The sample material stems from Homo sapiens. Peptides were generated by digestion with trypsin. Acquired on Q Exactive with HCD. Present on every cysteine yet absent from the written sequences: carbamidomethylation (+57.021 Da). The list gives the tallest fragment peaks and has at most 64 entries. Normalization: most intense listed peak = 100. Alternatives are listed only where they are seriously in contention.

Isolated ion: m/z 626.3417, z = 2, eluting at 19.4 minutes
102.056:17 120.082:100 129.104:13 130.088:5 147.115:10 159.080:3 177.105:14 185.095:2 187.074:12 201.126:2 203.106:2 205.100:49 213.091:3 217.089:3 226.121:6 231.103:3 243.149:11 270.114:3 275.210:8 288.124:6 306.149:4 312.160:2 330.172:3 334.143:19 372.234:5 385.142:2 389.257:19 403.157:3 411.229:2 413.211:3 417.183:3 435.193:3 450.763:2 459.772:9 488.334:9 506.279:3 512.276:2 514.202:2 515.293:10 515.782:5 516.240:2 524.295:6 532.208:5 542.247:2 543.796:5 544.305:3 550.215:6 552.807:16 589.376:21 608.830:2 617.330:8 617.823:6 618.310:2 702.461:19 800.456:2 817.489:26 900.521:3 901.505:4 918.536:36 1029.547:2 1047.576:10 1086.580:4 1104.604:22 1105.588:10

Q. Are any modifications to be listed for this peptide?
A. No, none to report.

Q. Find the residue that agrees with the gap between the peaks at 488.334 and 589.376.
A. The separation is 101.042, consistent with threonine (T) at residue mass 101.048.

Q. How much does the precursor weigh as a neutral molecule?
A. From (m/z − 1.00728) × 2 we get 1250.669 Da.

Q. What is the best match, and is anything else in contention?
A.
* TVEGEFTGVGKK, 0.95

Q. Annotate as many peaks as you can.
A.
| m/z | ion |
|---|---|
| 102.06 | imm E |
| 120.08 | imm F |
| 129.10 | y1-H2O |
| 130.09 | y1-NH3 |
| 147.12 | y1 |
| 201.13 | b2 |
| 275.21 | y2 |
| 306.15 | internal FTG |
| 312.16 | b3-H2O |
| 330.17 | b3 |
| 334.14 | internal GEF |
| 435.19 | internal GEFT |
| 488.33 | y5 |
| 516.24 | b5 |
| 589.38 | y6 |
| 617.33 | prec-H2O(2+) |
| 617.82 | prec-NH3(2+) |

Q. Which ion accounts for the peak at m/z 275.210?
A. m/z 275.210 represents y2, namely the last 2 residues (KK), charge 1+.

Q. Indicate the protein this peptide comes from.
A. 28S rRNA (uridine-N(3))-methyltransferase (SPOUT1, Q5T280), residues 124 to 135.

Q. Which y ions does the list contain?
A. y1, y2, y5 and y6.